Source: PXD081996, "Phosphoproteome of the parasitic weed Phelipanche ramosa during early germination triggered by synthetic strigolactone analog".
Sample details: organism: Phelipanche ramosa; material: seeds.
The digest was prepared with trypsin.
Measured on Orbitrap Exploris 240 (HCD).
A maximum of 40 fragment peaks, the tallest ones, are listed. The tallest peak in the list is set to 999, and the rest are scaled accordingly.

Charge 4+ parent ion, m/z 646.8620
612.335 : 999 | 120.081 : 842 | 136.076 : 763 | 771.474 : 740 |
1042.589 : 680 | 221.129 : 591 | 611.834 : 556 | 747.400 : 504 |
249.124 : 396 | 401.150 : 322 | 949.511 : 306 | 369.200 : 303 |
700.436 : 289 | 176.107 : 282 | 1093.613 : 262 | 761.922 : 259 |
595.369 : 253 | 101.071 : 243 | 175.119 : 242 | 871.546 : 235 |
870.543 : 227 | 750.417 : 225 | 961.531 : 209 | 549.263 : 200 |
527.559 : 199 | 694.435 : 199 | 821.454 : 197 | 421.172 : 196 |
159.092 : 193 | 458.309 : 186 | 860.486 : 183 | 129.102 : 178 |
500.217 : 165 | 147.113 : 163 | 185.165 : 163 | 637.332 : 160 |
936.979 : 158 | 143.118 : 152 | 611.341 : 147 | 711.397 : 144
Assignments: no ion series assigned
Candidate sequences: no reliable match
Neutral mass: 2583.419 Da